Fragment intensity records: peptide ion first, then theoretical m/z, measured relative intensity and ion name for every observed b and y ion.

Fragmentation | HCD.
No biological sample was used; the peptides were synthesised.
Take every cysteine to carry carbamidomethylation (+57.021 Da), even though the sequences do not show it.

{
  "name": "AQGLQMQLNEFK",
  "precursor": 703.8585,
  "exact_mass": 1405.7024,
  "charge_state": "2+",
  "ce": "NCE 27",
  "peakList": [[147.113,30,"y1"],[200.103,52,"b2"],[257.124,40,"b3"],[294.181,23,"y2"],[370.208,14,"b4"],[537.267,25,"y4"],[629.308,10,"b6"],[650.351,23,"y5"],[778.409,25,"y6"],[909.450,57,"y7"],[1037.508,49,"y8"],[1150.593,14,"y9"],[1207.614,100,"y10"]]
}

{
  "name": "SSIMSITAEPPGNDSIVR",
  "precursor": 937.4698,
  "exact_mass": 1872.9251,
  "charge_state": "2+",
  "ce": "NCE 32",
  "peakList": [[175.119,4,"y1"],[274.187,2,"y2"],[288.155,7,"b3"],[419.196,2,"b4"],[474.303,11,"y4"],[477.754,3,"y9^2"],[506.228,2,"b5"],[589.330,1,"y5"],[720.360,1,"b7"],[728.376,1,"y14^2"],[760.395,3,"y7"],[857.448,7,"y8"],[954.500,100,"y9"],[1083.543,13,"y10"],[1154.580,13,"y11"],[1255.628,26,"y12"],[1368.712,4,"y13"],[1455.744,6,"y14"],[1586.784,1,"y15"]]
}

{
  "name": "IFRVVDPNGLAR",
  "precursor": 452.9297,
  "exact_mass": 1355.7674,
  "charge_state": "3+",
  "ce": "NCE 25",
  "peakList": [[175.119,17,"y1"],[246.156,11,"y2"],[258.668,3,"b4^2"],[261.160,5,"b2"],[308.202,2,"b5^2"],[314.182,39,"y6^2"],[359.240,7,"y3"],[365.716,32,"b6^2"],[414.242,2,"b7^2"],[416.262,40,"y4"],[417.261,15,"b3"],[421.230,26,"y8^2"],[516.329,7,"b4"],[530.305,17,"y5"],[548.815,5,"y10^2"],[615.398,13,"b5"],[622.349,19,"y11^2"],[627.357,16,"y6"],[730.425,100,"b6"],[742.384,3,"y7"],[827.477,6,"b7"]]
}

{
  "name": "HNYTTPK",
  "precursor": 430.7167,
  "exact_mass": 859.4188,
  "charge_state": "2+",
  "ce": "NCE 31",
  "peakList": [[147.113,37,"y1"],[244.166,100,"y2"],[252.109,46,"b2"],[415.172,12,"b3"],[617.268,30,"b5"],[723.367,24,"y6"]]
}

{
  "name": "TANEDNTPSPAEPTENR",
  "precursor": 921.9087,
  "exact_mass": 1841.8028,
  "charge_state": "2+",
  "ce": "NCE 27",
  "peakList": [[289.162,6,"y2"],[416.178,6,"b4"],[418.204,6,"y3"],[616.305,45,"y5"],[645.247,8,"b6"],[745.348,10,"y6"],[746.295,16,"b7"],[913.437,33,"y8"],[1097.522,100,"y10"],[1198.570,13,"y11"],[1312.613,13,"y12"]]
}